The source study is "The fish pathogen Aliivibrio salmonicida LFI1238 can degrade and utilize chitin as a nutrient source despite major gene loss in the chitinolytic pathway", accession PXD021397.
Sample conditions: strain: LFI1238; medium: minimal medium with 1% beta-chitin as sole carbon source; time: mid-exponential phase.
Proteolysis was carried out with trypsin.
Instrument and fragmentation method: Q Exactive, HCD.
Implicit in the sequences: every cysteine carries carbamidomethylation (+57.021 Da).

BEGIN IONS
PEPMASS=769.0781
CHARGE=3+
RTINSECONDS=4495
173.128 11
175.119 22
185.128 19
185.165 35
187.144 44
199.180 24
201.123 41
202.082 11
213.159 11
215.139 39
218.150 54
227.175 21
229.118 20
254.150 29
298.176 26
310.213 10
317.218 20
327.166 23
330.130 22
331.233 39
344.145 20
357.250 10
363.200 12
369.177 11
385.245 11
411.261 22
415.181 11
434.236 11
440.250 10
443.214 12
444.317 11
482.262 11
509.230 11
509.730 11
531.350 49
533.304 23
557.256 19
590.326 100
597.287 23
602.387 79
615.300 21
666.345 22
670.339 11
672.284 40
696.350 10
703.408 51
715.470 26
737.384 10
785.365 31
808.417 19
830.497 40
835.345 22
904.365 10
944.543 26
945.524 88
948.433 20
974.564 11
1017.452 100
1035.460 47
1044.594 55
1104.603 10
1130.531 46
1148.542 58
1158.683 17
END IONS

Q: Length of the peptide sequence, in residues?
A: It has 21 residues.

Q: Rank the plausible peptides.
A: IPTQTEDYSLLVN[Deamidated]DIASLIAK [98%]

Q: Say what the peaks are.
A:
185.128,internal IA
185.165,internal LV-CO
199.180,internal LL-CO
201.123,y2-NH3
213.159,internal LV
218.150,y2
227.175,internal LL
229.118,internal DI
327.166,internal PTQ
330.130,internal VN[Deamidated]D
331.233,y3
344.145,internal N[Deamidated]DI
385.245,internal IASL
415.181,internal N[Deamidated]DIA
440.250,b4
443.214,internal LVN[Deamidated]D
444.317,y4
531.350,y5
557.256,internal PTQTE
602.387,y6
670.339,b6
672.284,internal PTQTED
715.470,y7
785.365,b7
830.497,y8
945.524,y9
948.433,b8
1017.452,b9-H2O
1035.460,b9
1044.594,y10
1130.531,b10-H2O
1148.542,b10